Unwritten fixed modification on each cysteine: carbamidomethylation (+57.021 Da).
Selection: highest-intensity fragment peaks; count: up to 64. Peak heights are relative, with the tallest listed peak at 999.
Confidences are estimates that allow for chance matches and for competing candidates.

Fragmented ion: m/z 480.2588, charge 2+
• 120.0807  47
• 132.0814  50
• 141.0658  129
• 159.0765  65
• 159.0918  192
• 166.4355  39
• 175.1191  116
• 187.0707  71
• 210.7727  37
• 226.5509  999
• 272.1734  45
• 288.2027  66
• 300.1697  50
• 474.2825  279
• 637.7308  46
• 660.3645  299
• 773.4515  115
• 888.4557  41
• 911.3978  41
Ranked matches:
#1 ADLWWLR	almost certain, 99%
Chemical formula: C47H66N12O10 | Calculated mass: 958.5025 Da | Explained intensity: 49% | Neutral mass: 958.503 Da | Residues the ladder does not order: none
What each peak is:
• 120.0807  47 "unknown"
• 132.0814  50 "unknown"
• 141.0658  129 "unknown"
• 159.0765  65 "a2"
• 159.0918  192 "imm(W)"
• 166.4355  39 "unknown"
• 175.1191  116 "y1"
• 187.0707  71 "b2"
• 210.7727  37 "unknown"
• 226.5509  999 "unknown"
• 272.1734  45 "internal LW-CO"
• 288.2027  66 "y2"
• 300.1697  50 "internal LW"
• 474.2825  279 "y3"
• 637.7308  46 "unknown"
• 660.3645  299 "y4"
• 773.4515  115 "y5"
• 888.4557  41 "y6"
• 911.3978  41 "unknown"

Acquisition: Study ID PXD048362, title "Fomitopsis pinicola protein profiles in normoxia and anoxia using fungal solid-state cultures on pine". The sample was obtained from Fomitopsis pinicola. Protease used: trypsin. Measured on Orbitrap Exploris 480.